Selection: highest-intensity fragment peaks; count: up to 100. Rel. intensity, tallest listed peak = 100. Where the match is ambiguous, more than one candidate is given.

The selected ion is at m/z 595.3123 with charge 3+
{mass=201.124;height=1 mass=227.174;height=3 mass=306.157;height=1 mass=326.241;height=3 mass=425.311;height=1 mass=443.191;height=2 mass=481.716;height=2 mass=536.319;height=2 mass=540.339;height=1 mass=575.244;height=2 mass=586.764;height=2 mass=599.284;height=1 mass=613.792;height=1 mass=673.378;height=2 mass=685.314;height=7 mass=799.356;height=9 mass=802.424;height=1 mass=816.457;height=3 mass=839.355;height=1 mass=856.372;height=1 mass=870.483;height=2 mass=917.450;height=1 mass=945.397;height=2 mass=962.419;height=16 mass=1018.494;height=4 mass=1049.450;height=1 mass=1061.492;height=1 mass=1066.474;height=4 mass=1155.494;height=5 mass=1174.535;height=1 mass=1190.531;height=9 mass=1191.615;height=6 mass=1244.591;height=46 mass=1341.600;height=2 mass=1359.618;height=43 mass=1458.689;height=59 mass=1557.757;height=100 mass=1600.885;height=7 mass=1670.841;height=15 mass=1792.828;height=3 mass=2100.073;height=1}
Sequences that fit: {"LLVVDPETDEHFK[hydroxyisobutyryl]R": "90%"}
Elemental formula: C80H126N20O26
Monoisotopic mass: 1782.9152 Da
Share of listed intensity explained: 76%
Bonds covered: 10 of 13
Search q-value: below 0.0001
Taxon: Mus musculus
Precursor neutral mass: 1782.915 Da
Assigned peaks: b2 = 227.174; b3 = 326.241; b4 = 425.311; y3 = 536.319; b5 = 540.339; y9-H2O++ = 613.792; y4 = 673.378; y5 = 802.424; y6 = 917.450; y7 = 1018.494; y9 = 1244.591; y10-H2O = 1341.600; y10 = 1359.618; y11 = 1458.689; y12 = 1557.757; y13 = 1670.841

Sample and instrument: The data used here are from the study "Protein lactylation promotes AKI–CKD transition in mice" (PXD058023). Species sampled: Mus musculus. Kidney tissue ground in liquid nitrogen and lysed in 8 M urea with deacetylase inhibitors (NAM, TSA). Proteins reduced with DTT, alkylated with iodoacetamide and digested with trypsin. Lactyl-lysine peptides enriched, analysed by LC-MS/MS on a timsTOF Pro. Sample conditions: material: kidney. enzyme=trypsin. Acquired on timsTOF Pro. These are deconvoluted peaks, so an ion of higher charge, the precursor included, can appear at its 1+ m/z.